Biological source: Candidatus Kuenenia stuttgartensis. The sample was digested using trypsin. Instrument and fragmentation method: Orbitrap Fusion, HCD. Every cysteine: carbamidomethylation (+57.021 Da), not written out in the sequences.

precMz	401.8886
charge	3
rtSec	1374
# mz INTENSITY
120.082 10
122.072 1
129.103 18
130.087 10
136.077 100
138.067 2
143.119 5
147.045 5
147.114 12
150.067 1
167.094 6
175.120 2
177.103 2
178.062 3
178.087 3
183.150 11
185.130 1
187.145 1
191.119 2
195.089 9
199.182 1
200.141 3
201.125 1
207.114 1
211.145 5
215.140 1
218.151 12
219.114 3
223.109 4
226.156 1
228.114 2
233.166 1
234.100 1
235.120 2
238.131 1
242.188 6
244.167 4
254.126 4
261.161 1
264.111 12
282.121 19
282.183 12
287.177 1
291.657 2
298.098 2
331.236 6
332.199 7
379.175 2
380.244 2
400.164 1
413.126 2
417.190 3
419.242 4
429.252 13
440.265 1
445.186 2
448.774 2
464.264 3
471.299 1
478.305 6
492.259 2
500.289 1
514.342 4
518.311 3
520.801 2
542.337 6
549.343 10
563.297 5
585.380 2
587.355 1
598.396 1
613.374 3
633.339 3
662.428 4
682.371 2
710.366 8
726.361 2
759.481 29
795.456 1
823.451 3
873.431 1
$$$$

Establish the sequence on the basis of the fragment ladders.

The 3+ precursor at m/z 401.8886 corresponds to a neutral mass of 1202.644 Da.

y ladder as read from the C-terminus, with water plus a proton (19.018) as the base:
y1 147.114: +128.096 = K
y2 218.151: +71.037 = A
y3 331.236: +113.085 = L/I
y4 478.305: +147.069 = F
y5 549.343: +71.038 = A
y6 662.428: +113.085 = L/I
y7 759.481: +97.053 = P
Last y -> MH+ (whole peptide): 444.17 = residues left unassigned

b series | from N-terminus | start H+ (1.007):
b 445.186: +444.179 = residues left unassigned
b 726.361: +281.175 = residues left unassigned
b 873.431: +147.070 = F
From the final b ion to the whole peptide (MH+ minus water): 312.21 = possibly R + R

The steps fix (444.179 Da)PLAFLAK, where a mass stands for residues that they leave open. Mass does not tell L from I, so L stands for either.

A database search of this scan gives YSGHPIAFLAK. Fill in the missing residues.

444.179 Da is YSGH, whose residues add up to 444.176.
Total: 1202.645 Da calculated, 1202.644 Da from the precursor.

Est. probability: 99%
Peak labels:
147.114  y1
218.151  y2
331.236  y3
478.305  y4
549.343  y5
662.428  y6
759.481  y7
380.244  y7 2+
448.774  y8 2+
520.801  y10 2+
445.186  b4
726.361  b7
873.431  b8
129.103  y1-H2O
130.087  y1-NH3
200.141  y2-H2O
201.125  y2-NH3
440.265  y8-NH3 2+
223.109  a2
417.190  a4
167.094  int. GH-CO
183.150  int. PI-CO
185.130  int. IA
191.119  int. AF-CO
195.089  int. GH
211.145  int. PI
219.114  int. AF
233.166  int. FL-CO
235.120  int. HP
261.161  int. FL
264.111  int. SGH-H2O
282.121  int. SGH
282.183  int. PIA
332.199  int. IAF
379.175  int. SGHP
419.242  int. HPIA
429.252  int. PIAF
542.337  int. PIAFL
613.374  int. PIAFLA
120.082  Imm-F
136.077  Imm-Y